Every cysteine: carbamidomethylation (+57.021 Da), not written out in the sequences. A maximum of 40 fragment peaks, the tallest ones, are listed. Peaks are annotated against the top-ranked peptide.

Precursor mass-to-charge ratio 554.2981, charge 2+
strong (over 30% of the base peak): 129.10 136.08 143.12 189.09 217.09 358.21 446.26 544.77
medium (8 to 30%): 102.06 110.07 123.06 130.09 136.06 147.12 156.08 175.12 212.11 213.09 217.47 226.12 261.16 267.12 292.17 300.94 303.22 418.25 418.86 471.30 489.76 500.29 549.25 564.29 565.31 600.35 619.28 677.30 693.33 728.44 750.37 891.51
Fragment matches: E immonium at 102.06, y1-18 at 129.10, y1-17 at 130.09, Y immonium at 136.08, y1 at 147.12, a2 at 189.09, PN internal at 212.11, b2 at 217.09, y2 at 261.16, YK internal at 292.17, y3 at 358.21, y7^2 at 446.26, y4 at 471.30, y5 at 600.35, b5-18 at 619.28, y6 at 728.44, b6 at 750.37, y7 at 891.51
Shortlist:
- SEYKELPNK | very strong
PTMs: none
Chemical formula: C49H78N12O17
Precursor error: +18.8 ppm
Matched intensity: 56%
Bonds covered: 7 of 8
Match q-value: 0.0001
Measured neutral mass: 1106.582 Da
Stretches of unproven order: S1-E2

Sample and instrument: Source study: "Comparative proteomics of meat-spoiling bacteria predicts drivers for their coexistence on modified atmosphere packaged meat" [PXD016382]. Conditions of this sample: material: bacterial cells; medium: meat simulation medium; time: exponential growth phase. Proteolysis: trypsin. How were the spectra acquired? On Q Exactive HF-X, using HCD.